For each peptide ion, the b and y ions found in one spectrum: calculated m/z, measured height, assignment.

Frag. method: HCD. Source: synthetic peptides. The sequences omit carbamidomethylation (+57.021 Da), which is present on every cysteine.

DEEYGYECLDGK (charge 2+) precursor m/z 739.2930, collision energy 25
```
#1 147.113 [20] (y1)
#2 204.134 [140] (y2)
#3 245.077 [849] (b2)
#4 319.161 [180] (y3)
#5 374.119 [839] (b3)
#6 432.245 [70] (y4)
#7 442.695 [20] (y7²⁺)
#8 471.205 [20] (y8²⁺)
#9 537.183 [90] (b4)
#10 552.737 [80] (y9²⁺)
#11 592.276 [220] (y5)
#12 594.204 [70] (b5)
#13 617.258 [50] (y10²⁺)
#14 721.319 [330] (y6)
#15 757.268 [50] (b6)
#16 884.382 [230] (y7)
#17 886.310 [20] (b7)
#18 941.403 [999] (y8)
#19 1104.467 [599] (y9)
#20 1233.509 [190] (y10)
```

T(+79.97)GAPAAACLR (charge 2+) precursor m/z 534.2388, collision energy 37
```
#1 175.119 [90] (y1)
#2 239.043 [130] (b2)
#3 288.203 [20] (y2)
#4 310.080 [70] (b3)
#5 379.703 [240] (y7²⁺)
#6 448.234 [40] (y3)
#7 519.271 [100] (y4)
#8 590.308 [350] (y5)
#9 661.345 [370] (y6)
#10 758.398 [999] (y7)
#11 886.456 [20] (y9)
```

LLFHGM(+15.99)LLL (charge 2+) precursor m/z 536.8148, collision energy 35
```
#1 132.102 [260] (y1)
#2 227.175 [70] (b2)
#3 245.186 [160] (y2)
#4 358.183 [190] (b6²⁺)
#5 414.725 [50] (b7²⁺)
#6 511.303 [90] (b4)
#7 568.324 [120] (b5)
#8 715.360 [999] (b6)
#9 828.444 [939] (b7)
#10 846.454 [30] (y7)
#11 941.528 [130] (b8)
#12 959.538 [30] (y8)
```

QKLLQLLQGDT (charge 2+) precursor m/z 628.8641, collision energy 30
```
#1 120.066 [999] (y1)
#2 235.092 [320] (y2)
#3 257.161 [80] (b2)
#4 292.114 [100] (y3)
#5 362.739 [220] (b6²⁺)
#6 370.245 [370] (b3)
#7 419.281 [100] (b7²⁺)
#8 420.173 [819] (y4)
#9 483.329 [350] (b4)
#10 533.257 [300] (y5)
#11 611.388 [340] (b5)
#12 646.341 [260] (y6)
#13 724.472 [450] (b6)
#14 774.399 [150] (y7)
#15 837.556 [480] (b7)
#16 965.614 [230] (b8)
#17 1137.663 [90] (b10)
```

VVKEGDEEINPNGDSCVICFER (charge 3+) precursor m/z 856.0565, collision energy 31
```
#1 175.119 [350] (y1)
#2 199.144 [140] (b2)
#3 226.119 [50] (y3²⁺)
#4 304.162 [150] (y2)
#5 327.239 [70] (b3)
#6 451.230 [300] (y3)
#7 456.282 [90] (b4)
#8 492.225 [70] (y7²⁺)
#9 513.303 [50] (b5)
#10 611.261 [979] (y4)
#11 628.330 [130] (b6)
#12 678.787 [70] (y11²⁺)
#13 724.345 [999] (y5)
#14 727.314 [789] (y12²⁺)
#15 757.373 [130] (b7)
#16 792.363 [70] (b15²⁺)
#17 823.413 [440] (y6)
#18 886.415 [350] (b8)
#19 983.444 [320] (y7)
#20 999.499 [200] (b9)
#21 1070.476 [529] (y8)
#22 1113.542 [599] (b10)
#23 1185.503 [200] (y9)
#24 1242.524 [470] (y10)
#25 1356.567 [200] (y11)
#26 1453.620 [270] (y12)
```

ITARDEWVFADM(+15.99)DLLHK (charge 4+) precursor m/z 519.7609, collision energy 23
```
#1 147.113 [43] (y1)
#2 215.139 [119] (b2)
#3 255.674 [11] (y4²⁺)
#4 284.172 [43] (y2)
#5 343.677 [11] (b6²⁺)
#6 369.183 [43] (y9³⁺)
#7 386.705 [54] (y6²⁺)
#8 397.256 [33] (y3)
#9 402.206 [33] (y10³⁺)
#10 436.717 [109] (b7²⁺)
#11 444.218 [43] (y7²⁺)
#12 464.232 [11] (y11³⁺)
#13 479.737 [152] (y8²⁺)
#14 486.251 [43] (b8²⁺)
#15 553.271 [640] (y9²⁺)
#16 559.785 [11] (b9²⁺)
#17 597.623 [11] (y14³⁺)
#18 602.805 [185] (y10²⁺)
#19 621.302 [586] (y15³⁺)
#20 625.367 [43] (y5)
#21 654.984 [999] (y16³⁺)
#22 686.347 [98] (b6)
#23 695.845 [33] (y11²⁺)
#24 760.366 [22] (y12²⁺)
#25 772.402 [22] (y6)
#26 872.426 [163] (b7)
#27 887.429 [65] (y7)
#28 958.466 [65] (y8)
#29 971.495 [43] (b8)
#30 1105.535 [43] (y9)
```

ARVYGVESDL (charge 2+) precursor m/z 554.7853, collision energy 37
```
#1 132.102 [699] (y1)
#2 228.146 [180] (b2)
#3 247.129 [440] (y2)
#4 327.214 [100] (b3)
#5 490.277 [150] (b4)
#6 547.299 [859] (b5)
#7 646.367 [999] (b6)
#8 775.410 [809] (b7)
#9 862.442 [210] (b8)
#10 977.469 [879] (b9)
```

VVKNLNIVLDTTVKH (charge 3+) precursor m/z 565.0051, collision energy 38
```
#1 156.077 [999] (y1)
#2 199.144 [150] (b2)
#3 242.648 [20] (y4²⁺)
#4 284.172 [420] (y2)
#5 293.171 [50] (y5²⁺)
#6 327.239 [20] (b3)
#7 334.708 [120] (b6²⁺)
#8 350.685 [30] (y6²⁺)
#9 383.240 [120] (y3)
#10 391.250 [50] (b7²⁺)
#11 407.227 [40] (y7²⁺)
#12 441.282 [70] (b4)
#13 484.288 [110] (y4)
#14 554.366 [90] (b5)
#15 585.336 [200] (y5)
#16 668.409 [460] (b6)
#17 700.362 [270] (y6)
#18 747.936 [20] (y13²⁺)
#19 781.493 [320] (b7)
#20 813.446 [370] (y7)
#21 880.561 [40] (b8)
#22 912.515 [120] (y8)
#23 1025.599 [20] (y9)
```

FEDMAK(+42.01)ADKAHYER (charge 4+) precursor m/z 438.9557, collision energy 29
```
#1 175.119 [140] (y1)
#2 277.118 [130] (b2)
#3 302.646 [100] (y4²⁺)
#4 304.162 [90] (y2)
#5 338.164 [20] (y5²⁺)
#6 387.200 [120] (y9³⁺)
#7 392.145 [150] (b3)
#8 402.212 [240] (y6²⁺)
#9 410.879 [190] (y10³⁺)
#10 454.559 [150] (y11³⁺)
#11 459.725 [160] (y7²⁺)
#12 467.225 [230] (y3)
#13 492.902 [280] (y12³⁺)
#14 495.244 [779] (y8²⁺)
#15 535.916 [30] (y13³⁺)
#16 580.296 [729] (y9²⁺)
#17 604.284 [230] (y4)
#18 615.815 [999] (y10²⁺)
#19 675.321 [220] (y5)
#20 681.335 [150] (y11²⁺)
#21 738.849 [80] (y12²⁺)
#22 803.416 [80] (y6)
#23 918.443 [80] (y7)
#24 989.480 [120] (y8)
```

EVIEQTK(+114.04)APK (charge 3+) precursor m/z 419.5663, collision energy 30
```
#1 147.113 [250] (y1)
#2 229.118 [190] (b2)
#3 244.166 [999] (y2)
#4 279.174 [40] (y4²⁺)
#5 315.203 [849] (y3)
#6 329.698 [60] (y5²⁺)
#7 342.202 [40] (b3)
#8 393.727 [50] (y6²⁺)
#9 458.248 [80] (y7²⁺)
#10 471.245 [30] (b4)
#11 514.790 [90] (y8²⁺)
#12 557.341 [330] (y4)
#13 658.388 [549] (y5)
#14 786.447 [360] (y6)
#15 915.489 [250] (y7)
```

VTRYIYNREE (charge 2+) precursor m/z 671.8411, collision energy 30
```
#1 148.060 [170] (y1)
#2 201.123 [300] (b2)
#3 277.103 [100] (y2)
#4 357.224 [649] (b3)
#5 433.204 [120] (y3)
#6 520.288 [170] (b4)
#7 533.793 [759] (b8²⁺)
#8 547.247 [290] (y4)
#9 571.783 [220] (y8²⁺)
#10 598.315 [939] (b9²⁺)
#11 622.307 [150] (y9²⁺)
#12 633.372 [380] (b5)
#13 710.310 [789] (y5)
#14 796.435 [440] (b6)
#15 823.394 [519] (y6)
#16 910.478 [250] (b7)
#17 986.458 [999] (y7)
```